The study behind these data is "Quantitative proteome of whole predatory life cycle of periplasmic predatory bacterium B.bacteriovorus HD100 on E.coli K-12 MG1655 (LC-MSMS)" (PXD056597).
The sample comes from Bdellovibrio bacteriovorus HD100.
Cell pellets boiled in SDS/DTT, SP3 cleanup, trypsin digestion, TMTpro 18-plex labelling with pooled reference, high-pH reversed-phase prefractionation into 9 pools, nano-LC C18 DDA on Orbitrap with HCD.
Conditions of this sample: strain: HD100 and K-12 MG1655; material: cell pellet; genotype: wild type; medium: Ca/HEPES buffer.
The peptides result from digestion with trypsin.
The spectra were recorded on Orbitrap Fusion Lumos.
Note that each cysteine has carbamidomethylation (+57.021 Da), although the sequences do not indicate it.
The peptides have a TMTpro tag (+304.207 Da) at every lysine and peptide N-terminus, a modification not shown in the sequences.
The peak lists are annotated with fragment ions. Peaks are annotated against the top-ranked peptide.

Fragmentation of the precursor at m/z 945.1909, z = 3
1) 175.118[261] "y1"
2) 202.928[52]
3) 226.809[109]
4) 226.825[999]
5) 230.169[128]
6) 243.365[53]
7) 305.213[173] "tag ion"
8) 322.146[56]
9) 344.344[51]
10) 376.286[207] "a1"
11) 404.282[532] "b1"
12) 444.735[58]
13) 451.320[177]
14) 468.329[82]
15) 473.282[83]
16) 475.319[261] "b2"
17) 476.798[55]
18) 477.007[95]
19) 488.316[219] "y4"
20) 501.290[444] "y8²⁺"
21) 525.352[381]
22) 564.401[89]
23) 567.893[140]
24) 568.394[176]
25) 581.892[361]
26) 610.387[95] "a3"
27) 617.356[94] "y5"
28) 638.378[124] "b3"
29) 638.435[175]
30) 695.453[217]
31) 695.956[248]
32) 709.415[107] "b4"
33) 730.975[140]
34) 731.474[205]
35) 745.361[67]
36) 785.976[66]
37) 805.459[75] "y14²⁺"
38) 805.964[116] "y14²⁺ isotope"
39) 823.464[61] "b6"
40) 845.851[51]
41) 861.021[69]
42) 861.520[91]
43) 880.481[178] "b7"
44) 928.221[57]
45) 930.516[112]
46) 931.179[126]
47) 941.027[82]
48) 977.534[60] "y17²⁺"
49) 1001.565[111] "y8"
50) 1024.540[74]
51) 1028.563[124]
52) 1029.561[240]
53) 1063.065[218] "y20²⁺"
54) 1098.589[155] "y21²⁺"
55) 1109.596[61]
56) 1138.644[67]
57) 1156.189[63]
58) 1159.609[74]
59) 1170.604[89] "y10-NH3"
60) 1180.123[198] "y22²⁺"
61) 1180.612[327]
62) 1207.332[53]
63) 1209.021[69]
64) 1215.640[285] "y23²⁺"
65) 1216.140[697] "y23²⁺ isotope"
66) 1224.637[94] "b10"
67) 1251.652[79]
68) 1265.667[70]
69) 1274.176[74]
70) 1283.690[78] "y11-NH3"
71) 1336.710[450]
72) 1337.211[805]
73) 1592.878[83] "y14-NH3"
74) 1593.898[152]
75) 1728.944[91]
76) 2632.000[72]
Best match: VAYAGGGWGTPVLLADRVEELSLR
Conf.: high, 90%
Alternatives: none
PTMs: only the fixed ones
Theoretical neutral mass: 2832.5459 Da
Cleavages seen: 11 of 23
Source protein: Prepilin-type N-terminal cleavage/methylation domain-containing protein (Bd2210, Q6ML13)
Protein positions: 281-304
Residues the ladder does not order: W8-T10, P11-D16, R17-E19, L21-L23